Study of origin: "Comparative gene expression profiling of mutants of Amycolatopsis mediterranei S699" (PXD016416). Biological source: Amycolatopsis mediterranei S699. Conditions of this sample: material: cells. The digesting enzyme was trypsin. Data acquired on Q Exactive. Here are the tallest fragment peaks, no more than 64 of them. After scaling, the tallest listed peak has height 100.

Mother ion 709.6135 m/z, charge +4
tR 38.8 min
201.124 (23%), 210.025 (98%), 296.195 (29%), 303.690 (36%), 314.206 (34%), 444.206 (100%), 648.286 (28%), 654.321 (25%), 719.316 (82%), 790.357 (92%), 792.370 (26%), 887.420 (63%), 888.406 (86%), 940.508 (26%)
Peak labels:
ion	m/z
y6	648.286
y7 +A	719.316
y8 +A	790.357
y9 +P	887.420
y9++	444.206
b2 +IS	201.124
b3 +L	314.206
b3-H2O	296.195
ID: ISLIVVKDDEPAKPAEGDAPAADADAEK [about even, 60%]; or anything else [about even, 40%]